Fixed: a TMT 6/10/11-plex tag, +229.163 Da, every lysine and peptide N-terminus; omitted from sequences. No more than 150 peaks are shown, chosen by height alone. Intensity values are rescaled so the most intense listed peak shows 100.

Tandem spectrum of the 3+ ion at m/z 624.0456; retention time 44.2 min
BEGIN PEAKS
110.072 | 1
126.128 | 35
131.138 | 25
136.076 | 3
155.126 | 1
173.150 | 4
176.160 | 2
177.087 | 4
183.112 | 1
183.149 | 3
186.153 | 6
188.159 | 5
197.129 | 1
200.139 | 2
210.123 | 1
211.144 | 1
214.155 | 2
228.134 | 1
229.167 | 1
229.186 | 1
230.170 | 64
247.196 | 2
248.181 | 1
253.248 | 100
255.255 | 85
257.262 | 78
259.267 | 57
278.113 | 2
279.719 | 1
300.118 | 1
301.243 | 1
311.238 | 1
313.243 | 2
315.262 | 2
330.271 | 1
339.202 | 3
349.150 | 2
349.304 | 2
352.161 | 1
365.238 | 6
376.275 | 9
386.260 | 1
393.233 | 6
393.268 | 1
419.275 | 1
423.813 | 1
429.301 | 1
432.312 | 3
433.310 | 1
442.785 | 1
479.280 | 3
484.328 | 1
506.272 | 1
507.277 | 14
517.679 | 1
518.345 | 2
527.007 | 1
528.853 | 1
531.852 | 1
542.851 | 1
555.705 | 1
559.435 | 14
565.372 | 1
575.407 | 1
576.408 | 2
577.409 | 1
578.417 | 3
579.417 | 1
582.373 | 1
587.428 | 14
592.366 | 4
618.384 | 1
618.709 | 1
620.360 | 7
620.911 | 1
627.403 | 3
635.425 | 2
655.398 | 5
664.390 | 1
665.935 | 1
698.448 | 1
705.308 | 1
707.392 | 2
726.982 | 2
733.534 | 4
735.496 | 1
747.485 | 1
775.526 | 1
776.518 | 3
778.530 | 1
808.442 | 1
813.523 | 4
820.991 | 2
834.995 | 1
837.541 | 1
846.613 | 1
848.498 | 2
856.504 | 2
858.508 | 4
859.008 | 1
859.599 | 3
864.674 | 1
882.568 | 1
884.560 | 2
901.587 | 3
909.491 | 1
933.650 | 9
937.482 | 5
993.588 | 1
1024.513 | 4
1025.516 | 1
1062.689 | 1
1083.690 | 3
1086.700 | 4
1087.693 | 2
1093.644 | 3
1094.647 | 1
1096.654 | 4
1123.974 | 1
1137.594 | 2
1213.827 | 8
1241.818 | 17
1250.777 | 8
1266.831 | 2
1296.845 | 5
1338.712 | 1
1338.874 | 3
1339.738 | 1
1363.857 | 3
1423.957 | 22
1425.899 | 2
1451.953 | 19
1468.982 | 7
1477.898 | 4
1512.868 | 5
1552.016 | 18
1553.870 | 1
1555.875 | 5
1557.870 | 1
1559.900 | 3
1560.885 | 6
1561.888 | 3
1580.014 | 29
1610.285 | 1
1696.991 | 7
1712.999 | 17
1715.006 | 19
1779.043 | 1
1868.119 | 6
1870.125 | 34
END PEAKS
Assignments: 376.275 is y1 +K, 733.534 is y2 +K, 846.613 is y3 +I, 423.813 is y3^2+, 933.650 is y4 +S, 1062.689 is y5 +E, 531.852 is y5^2+, 582.373 is y6^2+ +T, 1250.777 is y7 +S, 1363.857 is y8 +I, 1477.898 is y9 +N, 393.233 is b1 +Y, 507.277 is b2 +N, 620.360 is b3 +I, 707.392 is b4 +S, 808.442 is b5 +T, 937.482 is b6 +E, 1024.513 is b7 +S, 1137.594 is b8 +I, 365.238 is a1, 479.280 is a2, 592.366 is a3, 909.491 is a6, 1870.125 is precursor, 136.076 is Imm-Y, 230.170 is cleaved tag, 126.128 is reporter ion, 131.138 is reporter ion, 1025.516 is b7 isotope
Top candidate: YNISTESIKK [highly likely, 90%]
Modifications: only the fixed ones; Calculated monoisotopic mass: 1869.1180 Da; Share of listed intensity explained: 27%; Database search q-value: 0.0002; Organism: Pisum sativum; Neutral mass: 1869.115 Da; Order not fixed by the main ion series: none
Apparently also in the isolation window: KPEAKPIQITG [z=3] - 177.087 is y2, 813.523 is b3, 884.560 is b4, 1241.818 is b5, 1338.874 is b6, 1451.953 is b7, 1580.014 is b8

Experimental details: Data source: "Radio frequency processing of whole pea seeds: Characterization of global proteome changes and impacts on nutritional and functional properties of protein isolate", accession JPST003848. Taxon: Lathyrus oleraceus subsp. oleraceus. Sample details: material: seed protein isolate. Enzyme used for proteolysis: trypsin. The instrument was Q Exactive.